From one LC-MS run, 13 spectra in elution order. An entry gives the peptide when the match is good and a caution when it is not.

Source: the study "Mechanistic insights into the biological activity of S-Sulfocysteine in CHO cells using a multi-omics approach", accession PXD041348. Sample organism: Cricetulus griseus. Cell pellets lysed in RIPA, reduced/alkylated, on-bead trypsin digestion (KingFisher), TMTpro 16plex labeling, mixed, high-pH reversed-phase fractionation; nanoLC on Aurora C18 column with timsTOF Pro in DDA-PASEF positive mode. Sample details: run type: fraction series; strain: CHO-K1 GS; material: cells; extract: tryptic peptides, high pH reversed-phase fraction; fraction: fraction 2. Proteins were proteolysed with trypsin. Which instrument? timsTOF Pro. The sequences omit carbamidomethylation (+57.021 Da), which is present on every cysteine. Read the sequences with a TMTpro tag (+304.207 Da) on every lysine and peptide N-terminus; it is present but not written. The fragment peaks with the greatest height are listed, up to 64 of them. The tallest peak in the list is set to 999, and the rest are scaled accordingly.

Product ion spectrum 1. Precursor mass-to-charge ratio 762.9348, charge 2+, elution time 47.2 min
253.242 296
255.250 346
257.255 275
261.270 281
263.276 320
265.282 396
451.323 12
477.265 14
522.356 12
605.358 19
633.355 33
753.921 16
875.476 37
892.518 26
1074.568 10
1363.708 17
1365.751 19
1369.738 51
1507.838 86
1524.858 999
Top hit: GDGVQNQAK
Reliability: strong, 90%
Ion assignments: 451.323 y1; 477.265 b2; 522.356 y2; 605.358 a4; 633.355 b4; 753.921 parent-H2O(2+); 892.518 y5; 1074.568 b8

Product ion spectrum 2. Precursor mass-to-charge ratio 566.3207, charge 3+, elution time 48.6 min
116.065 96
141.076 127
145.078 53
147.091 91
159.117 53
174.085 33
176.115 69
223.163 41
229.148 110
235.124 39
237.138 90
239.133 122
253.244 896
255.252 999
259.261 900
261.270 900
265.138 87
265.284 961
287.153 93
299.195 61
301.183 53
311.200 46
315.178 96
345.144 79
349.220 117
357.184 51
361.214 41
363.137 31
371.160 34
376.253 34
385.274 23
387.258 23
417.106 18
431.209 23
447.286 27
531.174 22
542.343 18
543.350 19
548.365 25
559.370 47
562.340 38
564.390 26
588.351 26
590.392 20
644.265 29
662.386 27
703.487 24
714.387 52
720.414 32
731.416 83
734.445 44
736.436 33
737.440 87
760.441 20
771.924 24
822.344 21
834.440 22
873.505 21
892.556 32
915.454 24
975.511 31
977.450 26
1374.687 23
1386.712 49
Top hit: AANEDGDIKR
Reliability: strong, 90%
Ion assignments: 376.253 b1; 447.286 b2; 590.392 y2-NH3; 703.487 y3-NH3; 892.556 y5; 977.450 b7

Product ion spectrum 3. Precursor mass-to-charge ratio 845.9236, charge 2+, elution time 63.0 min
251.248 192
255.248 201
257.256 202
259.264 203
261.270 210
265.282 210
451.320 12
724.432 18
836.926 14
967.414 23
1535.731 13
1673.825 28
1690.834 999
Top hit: DGNCTDCIK
Reliability: strong, 90%
Ion assignments: 451.320 y1; 724.432 y3; 836.926 parent-H2O(2+); 967.414 b6; 1690.834 parent

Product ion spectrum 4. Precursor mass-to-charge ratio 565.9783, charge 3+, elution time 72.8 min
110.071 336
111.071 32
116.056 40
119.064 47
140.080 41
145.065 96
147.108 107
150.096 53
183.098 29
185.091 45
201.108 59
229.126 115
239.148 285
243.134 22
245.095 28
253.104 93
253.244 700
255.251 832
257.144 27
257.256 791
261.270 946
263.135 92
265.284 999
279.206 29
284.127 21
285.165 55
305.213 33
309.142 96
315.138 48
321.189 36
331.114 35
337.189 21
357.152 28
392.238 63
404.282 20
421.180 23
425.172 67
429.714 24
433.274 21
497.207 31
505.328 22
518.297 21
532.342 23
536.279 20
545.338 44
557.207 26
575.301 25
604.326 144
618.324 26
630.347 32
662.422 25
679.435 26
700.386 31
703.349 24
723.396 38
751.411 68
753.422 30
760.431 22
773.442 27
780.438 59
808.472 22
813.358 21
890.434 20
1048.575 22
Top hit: SPDFHEEVK
Reliability: strong, 90%
Ion assignments: 110.071 imm(H); 305.213 tag ion; 604.326 b3; 679.435 y3; 808.472 y4

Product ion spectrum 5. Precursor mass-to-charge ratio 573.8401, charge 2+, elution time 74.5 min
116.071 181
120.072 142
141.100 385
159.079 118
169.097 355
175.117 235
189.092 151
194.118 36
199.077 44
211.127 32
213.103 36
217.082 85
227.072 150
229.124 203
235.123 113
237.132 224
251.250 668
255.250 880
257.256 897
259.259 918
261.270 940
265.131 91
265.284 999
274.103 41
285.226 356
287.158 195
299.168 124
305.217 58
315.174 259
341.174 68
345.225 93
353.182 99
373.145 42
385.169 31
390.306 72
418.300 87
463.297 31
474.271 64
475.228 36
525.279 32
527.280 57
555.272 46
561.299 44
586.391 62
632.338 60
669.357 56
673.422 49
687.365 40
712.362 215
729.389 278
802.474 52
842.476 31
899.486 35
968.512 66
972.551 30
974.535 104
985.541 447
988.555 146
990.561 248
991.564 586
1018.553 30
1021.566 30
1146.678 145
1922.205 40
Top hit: LPASEGLR
Reliability: strong, 90%
Ion assignments: 175.117 y1; 229.124 y4-NH3(2+); 305.217 tag ion; 345.225 y3; 390.306 a1; 418.300 b1; 474.271 y4; 561.299 y5; 586.391 b3; 632.338 y6; 673.422 b4; 712.362 y7-NH3; 729.389 y7; 802.474 b5; 1146.678 parent

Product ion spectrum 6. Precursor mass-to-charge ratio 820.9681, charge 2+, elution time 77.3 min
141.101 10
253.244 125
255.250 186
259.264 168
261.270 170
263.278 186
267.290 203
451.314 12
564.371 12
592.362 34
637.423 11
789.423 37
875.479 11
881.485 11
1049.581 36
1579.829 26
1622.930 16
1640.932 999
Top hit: SSLPADESVK
Reliability: strong, 90%
Ion assignments: 451.314 y1; 564.371 a3; 592.362 b3; 637.423 y3; 875.479 b6; 881.485 y5; 1049.581 y7; 1640.932 parent

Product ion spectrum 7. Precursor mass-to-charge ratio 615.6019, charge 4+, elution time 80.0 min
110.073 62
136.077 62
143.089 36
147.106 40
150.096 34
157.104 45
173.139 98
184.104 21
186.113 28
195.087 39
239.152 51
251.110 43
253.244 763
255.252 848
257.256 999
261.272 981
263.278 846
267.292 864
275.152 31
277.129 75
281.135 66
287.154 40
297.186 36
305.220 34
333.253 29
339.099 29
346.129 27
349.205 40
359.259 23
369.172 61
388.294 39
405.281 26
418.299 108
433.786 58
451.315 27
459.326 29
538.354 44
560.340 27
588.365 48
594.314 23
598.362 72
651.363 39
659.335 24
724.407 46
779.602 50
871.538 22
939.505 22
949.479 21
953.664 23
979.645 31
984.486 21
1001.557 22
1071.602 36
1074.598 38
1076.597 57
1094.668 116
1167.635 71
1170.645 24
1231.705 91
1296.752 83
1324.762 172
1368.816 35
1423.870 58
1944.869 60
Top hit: KEIDTEVPSQGESK
Reliability: strong, 90%
Ion assignments: 433.786 b2(2+); 451.315 y1; 538.354 y2; 598.362 b5(2+); 724.407 y4; 939.505 y6; 979.645 b3; 1094.668 b4; 1324.762 b6

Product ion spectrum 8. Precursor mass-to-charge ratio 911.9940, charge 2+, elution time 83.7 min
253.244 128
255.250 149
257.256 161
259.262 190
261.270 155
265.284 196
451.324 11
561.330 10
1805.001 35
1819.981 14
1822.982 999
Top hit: QQYGEGYIEK
Reliability: weak, 60%
Competing matches: anything else [weak, 40%]
Ion assignments: 451.324 y1; 561.330 b2; 1822.982 parent

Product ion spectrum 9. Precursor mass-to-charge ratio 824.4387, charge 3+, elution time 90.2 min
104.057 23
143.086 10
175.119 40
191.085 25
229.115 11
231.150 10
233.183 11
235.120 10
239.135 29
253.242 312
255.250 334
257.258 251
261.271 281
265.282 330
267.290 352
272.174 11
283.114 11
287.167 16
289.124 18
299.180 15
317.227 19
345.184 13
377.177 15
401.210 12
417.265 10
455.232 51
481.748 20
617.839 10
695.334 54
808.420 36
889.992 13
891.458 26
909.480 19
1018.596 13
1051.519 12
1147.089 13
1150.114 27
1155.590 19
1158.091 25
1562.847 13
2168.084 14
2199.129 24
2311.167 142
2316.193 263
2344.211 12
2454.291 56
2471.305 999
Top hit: SMGDITAASVSEANKEPR
Reliability: strong, 90%
Ion assignments: 175.119 y1; 272.174 y2; 401.210 y3; 417.265 y4(2+); 617.839 y8(2+); 695.334 b4; 808.420 b5; 891.458 b6-H2O; 1018.596 y6; 1562.847 y12; 2471.305 parent

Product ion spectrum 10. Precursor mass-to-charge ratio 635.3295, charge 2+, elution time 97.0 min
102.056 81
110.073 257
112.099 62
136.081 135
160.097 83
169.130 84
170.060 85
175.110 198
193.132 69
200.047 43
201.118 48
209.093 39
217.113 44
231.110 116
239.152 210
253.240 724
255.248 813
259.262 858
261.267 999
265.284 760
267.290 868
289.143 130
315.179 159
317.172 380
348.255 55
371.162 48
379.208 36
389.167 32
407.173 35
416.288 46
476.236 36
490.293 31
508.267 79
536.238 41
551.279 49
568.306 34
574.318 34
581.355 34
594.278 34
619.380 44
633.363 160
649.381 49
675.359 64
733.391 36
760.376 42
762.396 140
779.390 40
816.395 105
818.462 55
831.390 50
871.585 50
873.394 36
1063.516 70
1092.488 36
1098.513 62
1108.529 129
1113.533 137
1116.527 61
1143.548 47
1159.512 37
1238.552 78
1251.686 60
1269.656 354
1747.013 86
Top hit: ADAAEFWR
Reliability: strong, 90%
Ion assignments: 102.056 imm(E); 348.255 a1; 508.267 y3; 633.363 b4; 762.396 b5; 779.390 y6; 1269.656 parent

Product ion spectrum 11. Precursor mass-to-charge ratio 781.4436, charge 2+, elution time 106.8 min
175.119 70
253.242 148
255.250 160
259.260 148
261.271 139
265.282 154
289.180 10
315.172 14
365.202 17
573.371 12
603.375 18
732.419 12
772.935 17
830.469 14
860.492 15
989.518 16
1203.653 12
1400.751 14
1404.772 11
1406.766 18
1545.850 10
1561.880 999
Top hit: AQVEQELTALR
Reliability: strong, 90%
Ion assignments: 175.119 y1; 573.371 y5; 603.375 b3; 732.419 b4; 772.935 parent-NH3(2+); 830.469 y7; 989.518 b6; 1203.653 b8; 1561.880 parent

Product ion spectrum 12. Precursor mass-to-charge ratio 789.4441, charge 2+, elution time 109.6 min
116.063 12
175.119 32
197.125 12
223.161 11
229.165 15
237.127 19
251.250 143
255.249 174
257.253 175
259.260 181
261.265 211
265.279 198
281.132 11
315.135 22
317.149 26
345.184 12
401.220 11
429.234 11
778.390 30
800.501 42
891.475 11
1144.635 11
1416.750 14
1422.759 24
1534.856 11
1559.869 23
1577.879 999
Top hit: EASADLLTQIGR
Reliability: strong, 90%
Ion assignments: 175.119 y1; 778.390 b5; 800.501 y7; 891.475 b6; 1144.635 y11; 1577.879 parent

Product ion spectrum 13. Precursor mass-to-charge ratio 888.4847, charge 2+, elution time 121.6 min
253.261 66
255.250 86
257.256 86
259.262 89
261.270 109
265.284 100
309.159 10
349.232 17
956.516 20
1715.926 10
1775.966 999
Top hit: ICELPGLADQVTR
Reliability: weak, 60%
Competing matches: anything else [weak, 40%]
Ion assignments: 956.516 y9; 1775.966 parent